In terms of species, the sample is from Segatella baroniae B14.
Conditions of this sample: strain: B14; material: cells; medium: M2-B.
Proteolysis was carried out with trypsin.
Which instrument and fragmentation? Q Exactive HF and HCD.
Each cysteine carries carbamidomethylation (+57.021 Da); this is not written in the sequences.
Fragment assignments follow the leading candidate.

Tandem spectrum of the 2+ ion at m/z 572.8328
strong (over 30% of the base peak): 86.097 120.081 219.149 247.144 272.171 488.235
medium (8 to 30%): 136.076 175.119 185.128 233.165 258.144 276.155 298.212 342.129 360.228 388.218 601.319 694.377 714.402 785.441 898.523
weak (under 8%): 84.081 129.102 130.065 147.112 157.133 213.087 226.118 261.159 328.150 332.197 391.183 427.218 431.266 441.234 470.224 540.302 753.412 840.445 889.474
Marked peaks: 147.11 (y1 +K); 276.16 (y2 +E); 391.18 (y3 +D); 488.24 (y4 +P); 601.32 (y5 +I); 714.40 (y6 +I); 785.44 (y7 +A); 898.52 (y8 +L); 247.14 (b2 +VF); 360.23 (b3 +L); 431.27 (b4 +A); 129.10 (y1-H2O); 258.14 (y2-H2O); 470.22 (y4-H2O); 219.15 (a2); 157.13 (internal LA-CO); 185.13 (internal LA); 213.09 (internal PD); 233.17 (internal FL-CO); 261.16 (internal FL); 298.21 (internal LAI); 332.20 (internal FLA); 342.13 (internal PDE); 84.08 (immonium K-NH3); 86.10 (immonium L/I); 120.08 (immonium F)
Proposed peptide: VFLAIIPDEK
P(correct): 99%
Modifications: none; Precursor error: -2.5 ppm; Explained intensity: 75%; Backbone bonds with an ion: 8 of 9; Taxon: Segatella baroniae; Residues the ladder does not order: V1-F2